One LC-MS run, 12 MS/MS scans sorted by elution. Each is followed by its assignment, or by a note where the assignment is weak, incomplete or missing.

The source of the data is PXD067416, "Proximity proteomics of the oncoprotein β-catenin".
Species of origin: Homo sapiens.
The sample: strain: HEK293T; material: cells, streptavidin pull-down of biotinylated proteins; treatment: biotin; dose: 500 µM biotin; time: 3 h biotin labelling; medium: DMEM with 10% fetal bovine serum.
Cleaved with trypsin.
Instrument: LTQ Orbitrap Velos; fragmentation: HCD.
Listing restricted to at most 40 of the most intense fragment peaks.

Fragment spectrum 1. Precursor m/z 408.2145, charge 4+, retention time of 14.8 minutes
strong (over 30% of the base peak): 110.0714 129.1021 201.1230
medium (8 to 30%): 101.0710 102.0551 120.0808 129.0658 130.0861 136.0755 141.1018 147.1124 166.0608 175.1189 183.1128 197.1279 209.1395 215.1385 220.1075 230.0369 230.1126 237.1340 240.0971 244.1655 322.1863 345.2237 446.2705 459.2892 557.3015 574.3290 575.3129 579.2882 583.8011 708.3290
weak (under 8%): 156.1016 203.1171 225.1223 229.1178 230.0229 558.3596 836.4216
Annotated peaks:
y1 175.1189
y2 322.1863
y4 579.2882
y5 708.3290
y6 836.4216
b2 229.1178
a2 201.1230
internal VH-CO 209.1395
internal VH 237.1340
imm(Q) 101.0710
imm(E) 102.0551
imm(H) 110.0714
imm(F) 120.0808
Putative peptide: DLVHSNKKEQEFR 99%
Monoisotopic mass: 1628.8271 Da; Error: +1.1 ppm; Share of listed intensity explained: 49%; Bonds covered: 6 of 12; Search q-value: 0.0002; Protein match: Thyroid hormone receptor-associated protein 3 (THRAP3, Q9Y2W1); Precursor neutral mass: 1628.829 Da; Residues whose order the peaks leave open: D1-L2, V3-K7, Q10-E11

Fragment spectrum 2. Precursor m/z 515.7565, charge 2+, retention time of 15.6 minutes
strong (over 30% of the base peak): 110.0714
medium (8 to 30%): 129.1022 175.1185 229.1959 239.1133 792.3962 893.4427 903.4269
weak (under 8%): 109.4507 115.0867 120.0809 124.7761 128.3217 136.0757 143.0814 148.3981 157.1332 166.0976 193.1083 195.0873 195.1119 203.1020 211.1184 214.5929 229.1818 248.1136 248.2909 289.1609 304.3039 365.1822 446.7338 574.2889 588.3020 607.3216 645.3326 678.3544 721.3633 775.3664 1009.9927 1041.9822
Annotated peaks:
y2 289.1609
y5 574.2889
y6 721.3633
y7 792.3962
y8 893.4427
b2 239.1133
y7-NH3 775.3664
a2 211.1184
imm(H) 110.0714
imm(F) 120.0809
Putative peptide: HTAFIGDRN 99%
Monoisotopic mass: 1029.4992 Da; Error: -0.7 ppm; Share of listed intensity explained: 56%; Bonds covered: 5 of 8; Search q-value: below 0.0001; Protein match: Phosphopantothenate--cysteine ligase (PPCS, Q9HAB8); Precursor neutral mass: 1029.498 Da; Residues whose order the peaks leave open: I5-D7, R8-N9

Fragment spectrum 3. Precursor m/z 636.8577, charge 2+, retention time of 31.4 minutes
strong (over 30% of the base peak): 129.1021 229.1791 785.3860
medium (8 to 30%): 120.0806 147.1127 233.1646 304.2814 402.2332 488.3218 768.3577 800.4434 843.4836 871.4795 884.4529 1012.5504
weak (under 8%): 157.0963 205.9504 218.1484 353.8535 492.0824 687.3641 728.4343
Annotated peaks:
y1 147.1127
y2 218.1484
y4 402.2332
b6 687.3641
b7 800.4434
b8 871.4795
y1-H2O 129.1021
a8 843.4836
Putative peptide: RAVLSC[+57.0215]IAPSAK 90%
Monoisotopic mass: 1271.7020 Da; Error: -0.9 ppm; Share of listed intensity explained: 44%; Bonds covered: 5 of 11; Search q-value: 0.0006; Protein match: Condensin complex subunit 3 (NCAPG, Q9BPX3); Precursor neutral mass: 1271.701 Da; Residues whose order the peaks leave open: R1-C6, P9-S10

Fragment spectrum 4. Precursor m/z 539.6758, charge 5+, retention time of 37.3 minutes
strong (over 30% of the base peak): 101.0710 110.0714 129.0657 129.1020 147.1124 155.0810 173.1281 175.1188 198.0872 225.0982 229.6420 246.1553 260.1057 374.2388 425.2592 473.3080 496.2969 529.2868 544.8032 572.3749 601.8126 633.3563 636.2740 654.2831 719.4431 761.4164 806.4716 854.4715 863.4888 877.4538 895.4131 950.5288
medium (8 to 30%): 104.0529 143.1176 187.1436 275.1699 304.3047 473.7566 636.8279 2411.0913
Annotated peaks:
y1 175.1188
y3 425.2592
y4 496.2969
y5 633.3563
y6 761.4164
y9^2 529.2868
y12^2 636.8279
b2 225.0982
b7 654.2831
b9 895.4131
b7-H2O 636.2740
imm(Q) 101.0710
imm(H) 110.0714
Putative peptide: SHSSPASLQLGTGAGAAGSPAQQHAHLR 90%
Monoisotopic mass: 2693.3382 Da; Error: +1.6 ppm; Share of listed intensity explained: 35%; Bonds covered: 10 of 27; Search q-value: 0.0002; Protein match: WW domain-containing transcription regulator protein 1 (WWTR1, Q9GZV5); Precursor neutral mass: 2693.343 Da; Residues whose order the peaks leave open: S1-H2, S3-S7, L8-Q9, L10-A16, A17-S19, P20-Q22, H26-L27

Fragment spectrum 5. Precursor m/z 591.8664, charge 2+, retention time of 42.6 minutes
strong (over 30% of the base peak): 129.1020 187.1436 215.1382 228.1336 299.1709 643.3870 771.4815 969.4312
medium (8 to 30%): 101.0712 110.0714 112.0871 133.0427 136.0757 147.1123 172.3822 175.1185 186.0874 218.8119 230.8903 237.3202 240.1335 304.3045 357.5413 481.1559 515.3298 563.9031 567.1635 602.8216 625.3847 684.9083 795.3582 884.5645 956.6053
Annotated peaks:
y1 175.1185
y4 515.3298
y5 643.3870
y6 771.4815
y7 884.5645
b2 228.1336
b3 299.1709
imm(Q) 101.0712
imm(R-NH3) 112.0871
Putative peptide: INALKQLQVR 99%
Monoisotopic mass: 1181.7244 Da; Error: -5.2 ppm; Share of listed intensity explained: 28%; Bonds covered: 6 of 9; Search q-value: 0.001; Protein match: Nucleosome assembly protein 1-like 4 (NAP1L4, Q99733); Precursor neutral mass: 1181.718 Da; Residues whose order the peaks leave open: I1-N2, L7-V9

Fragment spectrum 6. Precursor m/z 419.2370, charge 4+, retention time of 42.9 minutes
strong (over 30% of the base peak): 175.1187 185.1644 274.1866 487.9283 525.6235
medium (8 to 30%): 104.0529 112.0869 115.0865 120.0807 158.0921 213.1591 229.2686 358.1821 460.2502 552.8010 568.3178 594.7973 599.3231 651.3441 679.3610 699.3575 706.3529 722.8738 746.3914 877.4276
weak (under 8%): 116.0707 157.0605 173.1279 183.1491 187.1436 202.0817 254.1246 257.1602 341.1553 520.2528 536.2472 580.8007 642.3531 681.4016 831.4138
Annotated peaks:
y1 175.1187
y2 274.1866
y4 460.2502
y9^2 552.8010
y12^3 487.9283
y13^3 525.6235
b2 213.1591
y1-NH3 158.0921
y2-NH3 257.1602
y5-NH3 599.3231
y6-NH3 746.3914
y7-NH3 877.4276
y11-NH3^2 679.3610
y12-NH3^2 722.8738
a2 185.1644
internal SN 202.0817
internal SNR 358.1821
imm(M) 104.0529
imm(R-NH3) 112.0869
imm(F) 120.0807
Putative peptide: VLSNRPIMFRGEVR 90%
Monoisotopic mass: 1672.9195 Da; Error: -0.4 ppm; Share of listed intensity explained: 76%; Bonds covered: 6 of 13; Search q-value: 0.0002; Protein match: Ras GTPase-activating protein-binding protein 1 (G3BP1, Q13283); Precursor neutral mass: 1672.919 Da; Residues whose order the peaks leave open: S3-R5, P6-R10, G11-E12

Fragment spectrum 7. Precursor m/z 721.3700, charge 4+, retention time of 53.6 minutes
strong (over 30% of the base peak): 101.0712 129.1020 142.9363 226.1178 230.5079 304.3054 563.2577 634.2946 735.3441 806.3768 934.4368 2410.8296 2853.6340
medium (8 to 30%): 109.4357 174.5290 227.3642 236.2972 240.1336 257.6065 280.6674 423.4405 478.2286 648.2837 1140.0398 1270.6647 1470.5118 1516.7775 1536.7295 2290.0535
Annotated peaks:
y4 563.2577
y5 634.2946
y6 735.3441
y7 806.3768
y8 934.4368
y13 1516.7775
b2-H2O 240.1336
imm(Q) 101.0712
Putative peptide: EKPQISAAQSTQPQKQVVQATAEQMR 60%
Precursor neutral mass: 2881.451 Da

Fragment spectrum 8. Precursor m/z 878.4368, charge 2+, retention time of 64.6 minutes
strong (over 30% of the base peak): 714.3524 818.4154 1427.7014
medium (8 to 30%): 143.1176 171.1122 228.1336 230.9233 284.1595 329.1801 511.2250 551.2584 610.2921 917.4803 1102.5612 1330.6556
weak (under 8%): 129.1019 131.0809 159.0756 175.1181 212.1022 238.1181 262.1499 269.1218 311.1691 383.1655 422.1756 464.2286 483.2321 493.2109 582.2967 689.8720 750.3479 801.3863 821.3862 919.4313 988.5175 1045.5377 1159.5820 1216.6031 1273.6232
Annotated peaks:
y1 175.1181
y2 262.1499
y4 464.2286
y5 551.2584
y8 818.4154
y9 917.4803
y10 988.5175
y11 1045.5377
y12 1102.5612
y13 1159.5820
y14 1216.6031
y15 1273.6232
y16 1330.6556
y17 1427.7014
y17^2 714.3524
b2 171.1122
b3 228.1336
b4 329.1801
y8-NH3 801.3863
b4-H2O 311.1691
b11-H2O 750.3479
b12-H2O 821.3862
a2 143.1176
internal GT-CO 131.0809
internal GT 159.0756
internal PGG 212.1022
internal PGGG 269.1218
internal PGGGGG 383.1655
Putative peptide: AVGTPGGGGGGAVPGISAMSR 90%
Monoisotopic mass: 1754.8734 Da; Error: -8.2 ppm; Share of listed intensity explained: 79%; Bonds covered: 16 of 20; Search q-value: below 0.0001; Protein match: Protein PRRC2A (PRRC2A, P48634); Precursor neutral mass: 1754.859 Da; Residues whose order the peaks leave open: A1-V2, P14-I16, A18-M19

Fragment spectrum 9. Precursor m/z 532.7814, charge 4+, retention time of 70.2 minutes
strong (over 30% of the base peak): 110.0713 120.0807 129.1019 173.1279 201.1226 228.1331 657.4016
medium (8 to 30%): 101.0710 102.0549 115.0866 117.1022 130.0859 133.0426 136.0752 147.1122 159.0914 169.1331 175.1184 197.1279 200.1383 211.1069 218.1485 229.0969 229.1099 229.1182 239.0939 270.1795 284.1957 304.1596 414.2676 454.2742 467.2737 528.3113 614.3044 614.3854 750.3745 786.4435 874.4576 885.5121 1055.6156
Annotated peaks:
y1 147.1122
y2 218.1485
y4 454.2742
y5 614.3044
y7 874.4576
y1-H2O 129.1019
y1-NH3 130.0859
y2-H2O 200.1383
y2-NH3 201.1226
imm(Q) 101.0710
imm(E) 102.0549
imm(H) 110.0713
imm(F) 120.0807
imm(C(cam)) 133.0426
Putative peptide: GKKEVC[+57.0215]PVLDQFLC[+57.0215]HVAK 90%
Monoisotopic mass: 2127.0969 Da; Error: -0.2 ppm; Share of listed intensity explained: 41%; Bonds covered: 5 of 17; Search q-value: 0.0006; Protein match: Serine/threonine-protein phosphatase 4 regulatory subunit 2 (PPP4R2, Q9NY27); Precursor neutral mass: 2127.096 Da; Residues whose order the peaks leave open: G1-Q11, F12-L13, H15-V16

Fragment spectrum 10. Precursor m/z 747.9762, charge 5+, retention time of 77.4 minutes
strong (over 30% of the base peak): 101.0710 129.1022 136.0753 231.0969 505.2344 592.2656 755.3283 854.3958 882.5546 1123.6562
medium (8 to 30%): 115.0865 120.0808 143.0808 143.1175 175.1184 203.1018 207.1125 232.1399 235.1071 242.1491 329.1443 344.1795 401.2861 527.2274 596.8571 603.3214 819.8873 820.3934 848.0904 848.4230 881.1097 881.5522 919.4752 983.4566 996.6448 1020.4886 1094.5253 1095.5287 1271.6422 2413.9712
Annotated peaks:
y1 175.1184
y2 232.1399
y5 505.2344
y6 592.2656
y7 755.3283
y8 854.3958
y10 1095.5287
b2 143.0808
b23^3 848.0904
b24^3 881.1097
a2 115.0865
internal TT 203.1018
internal IQ 242.1491
imm(Q) 101.0710
imm(Y) 136.0753
b23^3 isotope 848.4230
Putative peptide: AATTVEHLAIQC[+57.0215]HWSQRPAVIGDVLQVYSGSEGR 90%
Monoisotopic mass: 3734.8587 Da; Error: -3.8 ppm; Share of listed intensity explained: 58%; Bonds covered: 9 of 33; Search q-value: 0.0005; Protein match: ATP-dependent RNA helicase DDX50 (DDX50, Q9BQ39); Precursor neutral mass: 3734.845 Da; Residues whose order the peaks leave open: T3-D23, L25-Q26, G30-E32

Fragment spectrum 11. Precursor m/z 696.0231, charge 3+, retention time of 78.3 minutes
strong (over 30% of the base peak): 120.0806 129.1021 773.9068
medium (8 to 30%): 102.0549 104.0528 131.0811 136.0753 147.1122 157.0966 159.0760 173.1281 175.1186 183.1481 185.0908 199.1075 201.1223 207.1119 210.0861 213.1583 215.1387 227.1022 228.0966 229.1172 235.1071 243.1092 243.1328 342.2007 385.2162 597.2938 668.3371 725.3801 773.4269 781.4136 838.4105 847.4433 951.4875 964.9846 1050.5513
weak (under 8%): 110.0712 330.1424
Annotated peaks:
y1 175.1186
y7 773.4269
y14^2 725.3801
y15^2 773.9068
y16^2 847.4433
b2 159.0760
b3-H2O 228.0966
a2 131.0811
internal SP-CO 157.0966
internal SP 185.0908
internal PT 199.1075
internal SF-CO 207.1119
internal SF 235.1071
imm(F) 120.0806
Putative peptide: GTSFFPTAGGFRSPSPGLFR 90%
Monoisotopic mass: 2085.0432 Da; Error: +2.0 ppm; Share of listed intensity explained: 49%; Bonds covered: 6 of 19; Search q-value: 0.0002; Protein match: Claspin (CLSPN, Q9HAW4); Precursor neutral mass: 2085.047 Da; Residues whose order the peaks leave open: G1-T2, S3-F4, T7-S13, P14-F19

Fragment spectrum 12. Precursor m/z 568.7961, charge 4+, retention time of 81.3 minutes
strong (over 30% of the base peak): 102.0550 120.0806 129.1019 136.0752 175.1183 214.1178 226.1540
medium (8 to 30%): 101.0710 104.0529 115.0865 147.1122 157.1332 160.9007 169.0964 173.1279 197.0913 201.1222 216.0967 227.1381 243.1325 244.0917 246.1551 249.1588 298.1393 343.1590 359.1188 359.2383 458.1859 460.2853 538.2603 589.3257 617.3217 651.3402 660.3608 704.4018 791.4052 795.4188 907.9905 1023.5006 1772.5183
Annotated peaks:
y1 175.1183
y2 246.1551
y3 359.2383
y5 617.3217
y13^2 795.4188
y15^2 907.9905
b2 214.1178
b3 343.1590
b4 458.1859
b2-NH3 197.0913
internal NED 359.1188
imm(Q) 101.0710
imm(E) 102.0550
imm(F) 120.0806
Putative peptide: VNEDPKDALLREFQEEIAR 90%
Monoisotopic mass: 2271.1495 Da; Error: +2.5 ppm; Share of listed intensity explained: 36%; Bonds covered: 8 of 18; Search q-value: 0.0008; Protein match: Kinesin-like protein KIF3B (KIF3B, O15066); Precursor neutral mass: 2271.155 Da; Residues whose order the peaks leave open: V1-N2, P5-K6, D7-Q14